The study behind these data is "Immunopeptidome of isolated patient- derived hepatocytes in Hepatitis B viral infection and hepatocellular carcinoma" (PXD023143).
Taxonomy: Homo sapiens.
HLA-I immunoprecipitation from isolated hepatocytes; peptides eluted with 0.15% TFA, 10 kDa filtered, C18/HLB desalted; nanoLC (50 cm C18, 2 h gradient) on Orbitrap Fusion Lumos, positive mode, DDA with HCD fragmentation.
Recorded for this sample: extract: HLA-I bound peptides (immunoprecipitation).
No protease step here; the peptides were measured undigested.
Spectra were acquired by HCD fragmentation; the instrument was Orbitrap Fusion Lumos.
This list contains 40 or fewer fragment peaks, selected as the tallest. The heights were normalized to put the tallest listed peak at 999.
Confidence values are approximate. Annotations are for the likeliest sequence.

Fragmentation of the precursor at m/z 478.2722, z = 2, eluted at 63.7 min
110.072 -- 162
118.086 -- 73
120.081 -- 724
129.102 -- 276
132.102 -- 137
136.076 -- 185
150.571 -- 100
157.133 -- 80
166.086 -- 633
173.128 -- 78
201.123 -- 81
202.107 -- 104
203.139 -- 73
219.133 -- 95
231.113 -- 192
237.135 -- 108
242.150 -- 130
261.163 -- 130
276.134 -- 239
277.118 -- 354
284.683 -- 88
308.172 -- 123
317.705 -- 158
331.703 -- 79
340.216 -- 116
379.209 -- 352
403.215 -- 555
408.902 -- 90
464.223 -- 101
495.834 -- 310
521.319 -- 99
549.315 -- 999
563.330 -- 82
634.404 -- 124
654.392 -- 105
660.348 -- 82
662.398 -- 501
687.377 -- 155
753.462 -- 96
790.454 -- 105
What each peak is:
mz,ion
110.072,imm. H
120.081,imm. F
166.086,y1
242.150,internal QL
276.134,y3-H2O
308.172,b3
331.703,b6^2
379.209,internal LHQ
521.319,a5
549.315,b5
634.404,a6
662.398,b6
790.454,b8
Proposed sequence: GLHQLLAGF (confidence 85%); or LQHVALQF (confidence 10%)
Calculated mass: 954.5287 Da | Intensity explained: 52%